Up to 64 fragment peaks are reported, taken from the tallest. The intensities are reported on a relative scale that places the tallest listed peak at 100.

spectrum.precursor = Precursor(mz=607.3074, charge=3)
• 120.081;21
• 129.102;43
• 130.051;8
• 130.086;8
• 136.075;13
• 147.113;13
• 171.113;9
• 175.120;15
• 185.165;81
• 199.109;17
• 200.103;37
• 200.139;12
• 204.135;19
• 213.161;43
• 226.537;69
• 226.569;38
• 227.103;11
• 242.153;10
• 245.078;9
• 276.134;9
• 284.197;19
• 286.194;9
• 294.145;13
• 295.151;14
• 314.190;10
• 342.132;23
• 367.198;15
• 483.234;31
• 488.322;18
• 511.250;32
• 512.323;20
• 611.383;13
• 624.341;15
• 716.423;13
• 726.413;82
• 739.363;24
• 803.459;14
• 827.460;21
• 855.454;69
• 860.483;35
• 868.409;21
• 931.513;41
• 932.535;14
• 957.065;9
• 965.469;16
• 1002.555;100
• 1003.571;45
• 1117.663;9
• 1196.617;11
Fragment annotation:
* 726.413 = b6
* 855.454 = b7
* 129.102 = y1-H2O
* 511.250 = y5
* 483.234 = y9 2+
* 739.363 = y7
* 342.132 = int. DEP
* 868.409 = y8
* 827.460 = a7
* 512.323 = b4
* 204.135 = y2
* 965.469 = y9
* 624.341 = y6
* 367.198 = y3
* 136.075 = imm(Y)
* 611.383 = b5
* 147.113 = y1
* 130.086 = y1-NH3
Potential peptides: {"LRLEVDEPEDLGSYGK": 0.99}
Precursor mass error: +0.2 ppm
Bonds covered: 11 of 15
Observed mass: 1818.900 Da
Residues the ladder does not order: L1-E4, G12-S13
Probably mixed in: LVAAGSLDTIVR (2+, m/z 607.86): y1 175.120, b2 213.161, b3 284.197, y4 488.322, y7 803.459, y8 860.483, y10 1002.555

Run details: The biological material was derived from Fomitopsis pinicola. For digestion, trypsin was used. Which instrument? Orbitrap Exploris 480.